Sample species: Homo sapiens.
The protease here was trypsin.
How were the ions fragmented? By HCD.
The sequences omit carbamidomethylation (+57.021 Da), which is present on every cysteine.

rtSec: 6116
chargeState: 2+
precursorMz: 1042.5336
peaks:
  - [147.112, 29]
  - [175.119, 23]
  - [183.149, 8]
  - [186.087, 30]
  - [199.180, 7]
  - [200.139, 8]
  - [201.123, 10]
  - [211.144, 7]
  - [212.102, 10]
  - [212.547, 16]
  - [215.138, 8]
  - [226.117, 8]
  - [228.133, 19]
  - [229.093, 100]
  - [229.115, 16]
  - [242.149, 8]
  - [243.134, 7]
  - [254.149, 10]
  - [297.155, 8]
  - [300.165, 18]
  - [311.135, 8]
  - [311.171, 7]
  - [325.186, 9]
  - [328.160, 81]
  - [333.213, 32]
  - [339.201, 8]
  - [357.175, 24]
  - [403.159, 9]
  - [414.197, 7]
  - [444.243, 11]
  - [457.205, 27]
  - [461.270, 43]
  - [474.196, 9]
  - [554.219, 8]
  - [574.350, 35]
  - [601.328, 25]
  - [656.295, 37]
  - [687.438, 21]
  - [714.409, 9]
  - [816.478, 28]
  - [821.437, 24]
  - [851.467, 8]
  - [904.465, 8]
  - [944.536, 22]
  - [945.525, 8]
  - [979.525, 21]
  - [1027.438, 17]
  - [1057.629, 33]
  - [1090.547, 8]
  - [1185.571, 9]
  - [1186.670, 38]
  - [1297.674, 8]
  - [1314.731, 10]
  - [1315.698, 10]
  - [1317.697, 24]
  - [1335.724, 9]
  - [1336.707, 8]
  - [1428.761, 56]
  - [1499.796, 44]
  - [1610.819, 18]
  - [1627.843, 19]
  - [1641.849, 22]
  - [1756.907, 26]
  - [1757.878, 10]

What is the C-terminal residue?
K, lysine.

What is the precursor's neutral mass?
The calculation (m/z − 1.00728) × 2 returns 2083.053 Da.

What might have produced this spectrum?
(carb)-GQVEQANQELQELIQSVK - 0.99

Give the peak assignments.
- y1, 147.112
- internal-AN, 186.087
- internal-QV-CO, 200.139
- internal-VE-CO, 201.123
- internal-EL-CO, 215.138
- internal-QV, 228.133
- b2, 229.093
- internal-VE, 229.115
- internal-LQ, 242.149
- internal-EL, 243.134
- a3, 300.165
- b3-NH3, 311.135
- b3, 328.160
- y3, 333.213
- internal-QVE, 357.175
- y4-NH3, 444.243
- b4, 457.205
- y4, 461.270
- y5, 574.350
- b6, 656.295
- y6, 687.438
- y7, 816.478
- y8, 944.536
- b9, 1027.438
- y9, 1057.629
- y10, 1186.670
- y11-NH3, 1297.674
- y11, 1314.731
- y12, 1428.761
- y13, 1499.796
- y14-NH3, 1610.819
- y14, 1627.843
- y15, 1756.907

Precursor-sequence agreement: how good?
Error -0.9 ppm vs. calculated m/z 1042.5346.

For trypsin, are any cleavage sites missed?
None were missed.

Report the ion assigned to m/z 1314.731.
m/z 1314.731 = y11; the last 11 residues (QELQELIQSVK), charge 1+.

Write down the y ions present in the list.
y1, y3, y4, y5, y6, y7, y8, y9, y10, y11, y12, y13, y14 and y15.